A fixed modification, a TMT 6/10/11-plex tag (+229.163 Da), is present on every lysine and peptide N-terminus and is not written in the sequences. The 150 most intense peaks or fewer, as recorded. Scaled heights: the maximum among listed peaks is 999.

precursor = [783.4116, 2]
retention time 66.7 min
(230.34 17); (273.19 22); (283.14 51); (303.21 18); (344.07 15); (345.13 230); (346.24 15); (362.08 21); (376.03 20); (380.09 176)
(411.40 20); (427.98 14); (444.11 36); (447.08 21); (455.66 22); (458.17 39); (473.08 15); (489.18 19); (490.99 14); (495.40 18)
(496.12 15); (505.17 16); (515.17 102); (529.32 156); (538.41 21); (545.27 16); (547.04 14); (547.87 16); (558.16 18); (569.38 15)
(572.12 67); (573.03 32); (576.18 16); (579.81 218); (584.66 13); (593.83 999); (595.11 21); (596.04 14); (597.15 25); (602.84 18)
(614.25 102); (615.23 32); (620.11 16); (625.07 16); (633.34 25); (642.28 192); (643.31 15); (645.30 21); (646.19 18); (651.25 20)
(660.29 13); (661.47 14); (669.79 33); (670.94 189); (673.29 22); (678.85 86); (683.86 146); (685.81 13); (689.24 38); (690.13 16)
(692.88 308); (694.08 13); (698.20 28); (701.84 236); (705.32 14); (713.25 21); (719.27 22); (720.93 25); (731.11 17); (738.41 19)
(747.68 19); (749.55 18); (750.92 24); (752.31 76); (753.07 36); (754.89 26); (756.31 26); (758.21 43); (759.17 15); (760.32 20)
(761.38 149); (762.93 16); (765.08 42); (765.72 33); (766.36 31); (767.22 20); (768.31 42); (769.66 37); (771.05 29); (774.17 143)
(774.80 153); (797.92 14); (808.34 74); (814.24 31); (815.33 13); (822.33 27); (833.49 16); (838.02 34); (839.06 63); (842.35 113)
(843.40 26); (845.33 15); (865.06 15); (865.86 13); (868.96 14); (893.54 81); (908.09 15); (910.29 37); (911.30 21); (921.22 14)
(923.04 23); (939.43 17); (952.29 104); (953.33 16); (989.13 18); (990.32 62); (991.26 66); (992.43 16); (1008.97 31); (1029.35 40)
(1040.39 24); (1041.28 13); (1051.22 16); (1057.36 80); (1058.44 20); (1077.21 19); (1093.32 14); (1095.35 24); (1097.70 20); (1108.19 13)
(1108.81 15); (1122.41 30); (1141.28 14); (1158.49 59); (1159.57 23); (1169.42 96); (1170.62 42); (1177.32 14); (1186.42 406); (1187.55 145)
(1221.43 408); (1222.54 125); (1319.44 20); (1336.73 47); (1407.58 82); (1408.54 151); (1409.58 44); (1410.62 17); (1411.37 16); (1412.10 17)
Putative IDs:
- DIRPGAAFEPTY | 99%
Calculated mass: 1564.8088 Da
Precursor mass error: -0.1 ppm
Share of listed intensity explained: 50%
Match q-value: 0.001
Source protein: Ubiquitin carboxyl-terminal hydrolase 10 (USP10, Q14694)
Position in protein: 492-503
Organism: Homo sapiens
Measured neutral mass: 1564.809 Da
Cleavage: one end was not made by the enzyme
Order not fixed by the main ion series: P4-G5, A6-F8
Peak annotations:
ion	m/z
y2	283.14
b1	345.13
y3-H2O	362.08
y3	380.09
b2	458.17
b8++	529.32
b9++	593.83
b3-NH3	597.15
b3	614.25
b3 isotope	615.23
b10++	642.28
b11-H2O++	683.86
b11++	692.88
b5	768.31
parent-H2O++	774.17
b6-NH3	822.33
y9	952.29
y9 isotope	953.33
b8-NH3	1040.39
b8-NH3 isotope	1041.28
b8	1057.36
b8 isotope	1058.44
a9	1158.49
b9-NH3	1169.42
b9-NH3 isotope	1170.62
b9	1186.42
b9 isotope	1187.55
y11	1221.43
y11 isotope	1222.54

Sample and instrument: Taxon: Homo sapiens. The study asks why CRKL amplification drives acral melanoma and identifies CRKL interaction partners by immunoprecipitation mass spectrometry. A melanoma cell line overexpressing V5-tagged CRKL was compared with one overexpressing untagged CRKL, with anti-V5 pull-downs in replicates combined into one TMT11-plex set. The sample: strain: WM3918; material: melanoma cells; genotype: CRKL overexpression; extract: anti-V5 immunoprecipitation; multiplexed groups: V5-tagged CRKL bait (6 replicates) and untagged CRKL control (5 replicates). Enzymatic digestion was performed using trypsin. Note that the data were acquired on Orbitrap Fusion Lumos with CID fragmentation. Expect fragment mass errors of up to 0.5 m/z.